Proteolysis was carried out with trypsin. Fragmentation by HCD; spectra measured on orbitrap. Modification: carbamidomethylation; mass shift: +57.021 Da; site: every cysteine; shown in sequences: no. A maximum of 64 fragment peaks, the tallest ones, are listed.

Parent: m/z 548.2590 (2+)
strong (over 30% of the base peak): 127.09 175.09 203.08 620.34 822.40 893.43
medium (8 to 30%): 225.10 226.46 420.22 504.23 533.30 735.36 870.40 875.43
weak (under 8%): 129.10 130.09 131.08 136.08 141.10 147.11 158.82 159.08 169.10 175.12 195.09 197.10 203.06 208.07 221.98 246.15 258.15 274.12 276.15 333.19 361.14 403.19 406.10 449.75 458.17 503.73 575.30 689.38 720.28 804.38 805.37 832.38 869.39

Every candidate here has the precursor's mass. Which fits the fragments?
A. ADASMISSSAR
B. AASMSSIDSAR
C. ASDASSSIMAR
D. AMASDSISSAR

Option D. b and y ions that find a matching peak: 5 for A, 4 for B, 3 for C and 11 for D.

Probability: 99%
Fragment annotation: 893.43 -> y9+, 175.09 -> a2+, 822.40 -> y8+, 203.08 -> b2+, 620.34 -> y6+, 735.36 -> y7+, 420.22 -> y4+, 533.30 -> y5+, 875.43 -> y9-H2O+, 504.23 -> y10-NH3++, 274.12 -> b3+, 159.08 -> int(AS), 804.38 -> y8-H2O+, 175.12 -> y1+, 333.19 -> y3+, 403.19 -> y4-NH3+, 503.73 -> y10-H2O++, 805.37 -> y8-NH3+, 131.08 -> int(AS-CO), 246.15 -> y2+, 458.17 -> b5-H2O+